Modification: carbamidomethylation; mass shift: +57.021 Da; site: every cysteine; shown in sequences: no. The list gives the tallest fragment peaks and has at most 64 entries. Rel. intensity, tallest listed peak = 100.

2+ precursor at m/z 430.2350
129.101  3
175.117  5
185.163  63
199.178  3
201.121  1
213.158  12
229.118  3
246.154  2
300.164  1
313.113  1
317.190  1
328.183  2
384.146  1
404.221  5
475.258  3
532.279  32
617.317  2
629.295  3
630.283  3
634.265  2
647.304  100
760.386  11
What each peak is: y1 +R (175.117), y2 +A (246.154), y3 +A (317.190), y4 +S (404.221), y5 +A (475.258), y6 +G (532.279), y7 +D (647.304), y8 +I (760.386), b2 +VI (213.158), b3 +D (328.183), y3-NH3 (300.164), y7-H2O (629.295), y7-NH3 (630.283), a2 (185.163), int(ID-CO) (201.121), int(ID) (229.118)
Best match: VIDGASAAR
Confidence: 99%
Not ruled out: n/a
Modifications: none | Molecular formula: C35H62N12O13 | Precursor mass error: -0.6 ppm | Matched intensity: 96% | Backbone bonds with an ion: 8 of 8 | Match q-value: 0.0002 | Measured neutral mass: 858.455 Da | Order not fixed by the main ion series: none

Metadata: The peptides come from proteins digested with trypsin. Instrument: Orbitrap Exploris 480, HCD.